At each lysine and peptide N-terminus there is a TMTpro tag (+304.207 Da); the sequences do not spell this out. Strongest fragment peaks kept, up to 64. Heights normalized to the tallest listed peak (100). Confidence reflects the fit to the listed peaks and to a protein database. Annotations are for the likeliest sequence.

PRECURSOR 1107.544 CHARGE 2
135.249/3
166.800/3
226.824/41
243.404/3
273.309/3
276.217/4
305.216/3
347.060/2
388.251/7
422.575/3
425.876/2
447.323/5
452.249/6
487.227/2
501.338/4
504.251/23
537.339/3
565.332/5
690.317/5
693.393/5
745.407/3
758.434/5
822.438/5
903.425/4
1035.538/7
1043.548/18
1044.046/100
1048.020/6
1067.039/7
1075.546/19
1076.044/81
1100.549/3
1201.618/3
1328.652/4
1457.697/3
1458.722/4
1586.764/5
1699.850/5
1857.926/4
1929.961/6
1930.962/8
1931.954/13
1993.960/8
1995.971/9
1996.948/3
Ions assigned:
| m/z | ion |
|---|---|
| 504.251 | y5 |
| 690.317 | y7 +AD |
| 903.425 | y9 +NV |
| 452.249 | b1 +M(+15.99) |
| 565.332 | b2 +I |
| 693.393 | b3 +Q |
| 822.438 | b4 +E |
| 487.227 | y5-NH3 |
| 1328.652 | y13-CH4SO |
| 1457.697 | y14-CH4SO |
| 501.338 | b2-CH4SO |
| 758.434 | b4-CH4SO |
| 537.339 | a2 |
| 1075.546 | parent-CH4SO^2 |
| 305.216 | whole tag |
Best candidate: M(+15.99)IQEQTM(+15.99)LNVADNSGAR
Estimated confidence: probable
Modified residues: oxidation on M1 and oxidation on M7
Elemental formula: C83[13C]7H153N25[15N]2O33S2
Intensity explained: 21%
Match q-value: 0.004
Order taken from the database: Q5-L8, N9-V10, A11-D12, N13-R17

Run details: Cleavage enzyme: trypsin. The spectra were recorded on Orbitrap Fusion Lumos.